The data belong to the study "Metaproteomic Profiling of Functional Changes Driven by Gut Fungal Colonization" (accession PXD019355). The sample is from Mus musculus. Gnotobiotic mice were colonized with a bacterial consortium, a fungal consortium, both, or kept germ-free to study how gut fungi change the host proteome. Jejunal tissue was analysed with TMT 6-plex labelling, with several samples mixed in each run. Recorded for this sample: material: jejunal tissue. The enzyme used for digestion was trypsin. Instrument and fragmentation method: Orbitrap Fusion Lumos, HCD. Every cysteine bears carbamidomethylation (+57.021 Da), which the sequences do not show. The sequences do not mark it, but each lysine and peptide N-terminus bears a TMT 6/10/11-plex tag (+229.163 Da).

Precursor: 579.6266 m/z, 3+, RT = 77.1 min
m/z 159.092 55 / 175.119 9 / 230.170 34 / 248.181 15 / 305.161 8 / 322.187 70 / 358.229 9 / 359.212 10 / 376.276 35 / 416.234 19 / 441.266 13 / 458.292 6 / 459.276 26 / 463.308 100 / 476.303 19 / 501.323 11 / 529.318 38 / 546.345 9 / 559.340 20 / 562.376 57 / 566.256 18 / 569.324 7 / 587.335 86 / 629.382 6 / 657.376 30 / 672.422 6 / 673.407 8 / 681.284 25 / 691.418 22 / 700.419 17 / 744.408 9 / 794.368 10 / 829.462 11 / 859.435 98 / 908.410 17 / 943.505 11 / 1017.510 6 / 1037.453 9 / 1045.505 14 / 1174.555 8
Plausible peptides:
* AGTQIENIDEDFR: very strong
PTMs: only the fixed ones
Formula: C71[13C]4H118N19[15N]O27
Calculated monoisotopic mass: 1735.8580 Da
Neutral mass: 1735.858 Da
Residues whose order the peaks leave open: A1-G2, E10-D11
Labelled peaks: 175.119 -> y1, 230.170 -> tag ion, 305.161 -> y2-17, 322.187 -> y2, 358.229 -> b2, 441.266 -> b3-18, 459.276 -> b3, 559.340 -> a4, 566.256 -> y4, 569.324 -> b4-18, 587.335 -> b4, 672.422 -> a5, 681.284 -> y5, 700.419 -> b5, 794.368 -> y6, 829.462 -> b6, 908.410 -> y7, 943.505 -> b7, 1037.453 -> y8
Apparently also in the isolation window: EGLQSDWEVSK, charge 3, m/z 579.31; its peaks: 376.276 -> y1, 416.234 -> b2, 463.308 -> y2, 529.318 -> b3, 562.376 -> y3, 657.376 -> b4, 691.418 -> y4, 744.408 -> b5, 859.435 -> b6, 1174.555 -> b8